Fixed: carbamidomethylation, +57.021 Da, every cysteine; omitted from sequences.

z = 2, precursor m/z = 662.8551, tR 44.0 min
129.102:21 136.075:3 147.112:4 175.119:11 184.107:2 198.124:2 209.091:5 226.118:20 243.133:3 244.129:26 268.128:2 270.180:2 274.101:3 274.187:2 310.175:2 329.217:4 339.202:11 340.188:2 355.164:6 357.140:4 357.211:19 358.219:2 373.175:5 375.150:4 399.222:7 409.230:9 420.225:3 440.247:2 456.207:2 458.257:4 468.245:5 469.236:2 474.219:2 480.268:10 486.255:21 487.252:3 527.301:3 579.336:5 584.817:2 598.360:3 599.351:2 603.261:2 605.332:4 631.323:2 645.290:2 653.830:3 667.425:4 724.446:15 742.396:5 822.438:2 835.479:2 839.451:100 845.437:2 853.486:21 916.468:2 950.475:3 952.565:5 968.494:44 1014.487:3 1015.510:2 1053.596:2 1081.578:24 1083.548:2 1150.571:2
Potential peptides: {"DKIEPYVAPHR": "near certain"}
Elemental formula: C60H93N17O17
Monoisotopic mass: 1323.6935 Da
Precursor mass error: +1.6 ppm
Explained intensity: 68%
Measured neutral mass: 1323.696 Da
Identified fragments:
136.075,Y immonium
175.119,y1
226.118,b2-H2O
243.133,internal-IE
244.129,b2
329.217,a3
339.202,b3-H2O
340.188,b3-NH3
357.211,b3
409.230,y3
420.225,y7^2+
458.257,a4
468.245,b4-H2O
480.268,y4
486.255,b4
579.336,y5
605.332,y10^2+
742.396,y6
839.451,y7
845.437,b7
916.468,b8
950.475,y8-H2O
968.494,y8
1081.578,y9
Likely co-fragmented peptide: TGDTVEGPIRGPK (2+, m/z 663.85): y1 147.112, b3 274.101, b4 375.150, b5 474.219, b6 603.261, y6 667.425, y7 724.446, y8 853.486, y10 1053.596, b11 1083.548

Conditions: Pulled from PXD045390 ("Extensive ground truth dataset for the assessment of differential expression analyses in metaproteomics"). The protease here was trypsin. Run on Orbitrap Exploris 480, fragmented with HCD.